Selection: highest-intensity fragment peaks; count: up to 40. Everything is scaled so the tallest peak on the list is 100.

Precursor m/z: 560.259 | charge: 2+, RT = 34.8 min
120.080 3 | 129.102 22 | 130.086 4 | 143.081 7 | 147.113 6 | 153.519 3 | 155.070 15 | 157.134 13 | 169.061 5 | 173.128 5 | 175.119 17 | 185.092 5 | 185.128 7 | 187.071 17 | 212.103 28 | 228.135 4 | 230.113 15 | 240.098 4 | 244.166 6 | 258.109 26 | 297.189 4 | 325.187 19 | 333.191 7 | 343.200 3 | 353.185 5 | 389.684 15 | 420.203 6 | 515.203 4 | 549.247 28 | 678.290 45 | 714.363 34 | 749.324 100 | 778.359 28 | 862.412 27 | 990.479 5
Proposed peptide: EGALAEENMR [0.99]
Modified residues: none; Formula: C44H74N14O18S; Calculated monoisotopic mass: 1118.5026 Da; Observed mass: 1118.503 Da; Order taken from the database: N8-M9
Annotation:
157.134	int AL-CO
169.061	b2-H2O
175.119	y1
185.128	int AL
187.071	b2
230.113	a3
240.098	b3-H2O
258.109	b3
353.185	b4-H2O
420.203	y3
549.247	y4
678.290	y5
749.324	y6
862.412	y7
990.479	y9

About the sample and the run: Taxon: Solanum lycopersicum. Sample details: strain: Micro-Tom; material: stamens from 10 mm floral buds. Proteins were cut into peptides with trypsin. Source instrument: Q Exactive.